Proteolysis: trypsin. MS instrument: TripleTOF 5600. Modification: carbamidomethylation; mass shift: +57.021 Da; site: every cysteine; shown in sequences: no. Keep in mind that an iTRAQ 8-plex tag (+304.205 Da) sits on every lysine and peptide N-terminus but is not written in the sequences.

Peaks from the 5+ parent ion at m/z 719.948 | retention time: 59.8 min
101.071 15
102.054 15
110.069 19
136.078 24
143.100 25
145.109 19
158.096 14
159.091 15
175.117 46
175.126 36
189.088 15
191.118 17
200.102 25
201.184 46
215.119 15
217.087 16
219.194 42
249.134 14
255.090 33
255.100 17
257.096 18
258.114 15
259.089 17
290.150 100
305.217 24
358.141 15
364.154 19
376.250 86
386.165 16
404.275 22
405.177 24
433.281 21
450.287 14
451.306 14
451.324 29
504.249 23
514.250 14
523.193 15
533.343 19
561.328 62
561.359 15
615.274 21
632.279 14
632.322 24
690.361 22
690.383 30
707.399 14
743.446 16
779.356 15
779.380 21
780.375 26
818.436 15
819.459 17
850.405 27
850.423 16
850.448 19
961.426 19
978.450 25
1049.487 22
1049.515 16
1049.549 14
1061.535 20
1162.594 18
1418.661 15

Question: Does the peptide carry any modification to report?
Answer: Negative.

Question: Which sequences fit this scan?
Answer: AGQEQENEGGNIFSGFTSEFLAQAFQVDDR
Confidence: 99%

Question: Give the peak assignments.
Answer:
101.071: immonium Q
102.054: immonium E
158.096: y1-NH3
175.117: y1
290.150: y2
305.217: intact tag
358.141: internal NEGG
364.154: internal SEF
376.250: b1
405.177: y3
433.281: b2
504.249: y4
533.343: a3
561.328: b3
615.274: y5-NH3
690.383: b4
779.380: y6
818.436: b5
850.405: y7
961.426: y8-NH3
978.450: y8
1049.515: y9
1061.535: b7
1162.594: y10
1418.661: b11

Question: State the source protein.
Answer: Arachin 6 (A1DZF0), residues 249 to 278 (shared; other genes: 1).

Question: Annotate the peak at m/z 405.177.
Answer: The peak at m/z 405.177 comes from y3, that is, the last 3 residues (DDR), charge 1+.